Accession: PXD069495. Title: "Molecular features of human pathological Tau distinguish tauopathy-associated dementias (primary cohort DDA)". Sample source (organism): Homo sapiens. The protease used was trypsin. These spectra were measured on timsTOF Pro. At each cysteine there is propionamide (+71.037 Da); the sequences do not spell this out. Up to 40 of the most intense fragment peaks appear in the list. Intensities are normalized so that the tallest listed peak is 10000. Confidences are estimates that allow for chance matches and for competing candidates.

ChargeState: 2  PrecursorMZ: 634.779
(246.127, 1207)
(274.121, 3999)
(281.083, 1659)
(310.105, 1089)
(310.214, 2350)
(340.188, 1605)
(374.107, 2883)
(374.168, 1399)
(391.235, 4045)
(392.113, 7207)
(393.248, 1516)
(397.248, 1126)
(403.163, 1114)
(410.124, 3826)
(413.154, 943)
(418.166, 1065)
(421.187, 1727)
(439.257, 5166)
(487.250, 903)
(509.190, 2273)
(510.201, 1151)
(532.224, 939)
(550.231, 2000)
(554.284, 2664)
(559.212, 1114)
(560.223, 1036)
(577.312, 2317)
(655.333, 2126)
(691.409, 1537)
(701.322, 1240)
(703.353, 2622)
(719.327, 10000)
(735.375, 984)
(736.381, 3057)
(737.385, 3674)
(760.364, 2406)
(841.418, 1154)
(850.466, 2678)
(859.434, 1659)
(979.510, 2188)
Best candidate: SWFEPLVEDM[+15.9949]
Certainty: 0.99
Molecular formula: C58H81N11O19S
Explained intensity: 60%
Cleavages seen: 6 of 9
Source protein: Apolipoprotein E (APOE, P02649)
Residues whose order the peaks leave open: S1-W2, P5-L6, D9-M10
Marked peaks: 719.33 y6, 392.11 y3-H2O, 439.26 internal-EPLV, 274.12 b2, 410.12 y3, 554.28 internal-PLVED, 760.36 b6, 310.21 internal-PLV, 509.19 y4, 655.33 y6-CH4SO, 550.23 b4, 421.19 b3, 281.08 y2, 859.43 b7, 340.19 internal-EPL, 374.17 internal-FEP, 701.32 y6-H2O, 246.13 a2, 841.42 b7-H2O, 532.22 b4-H2O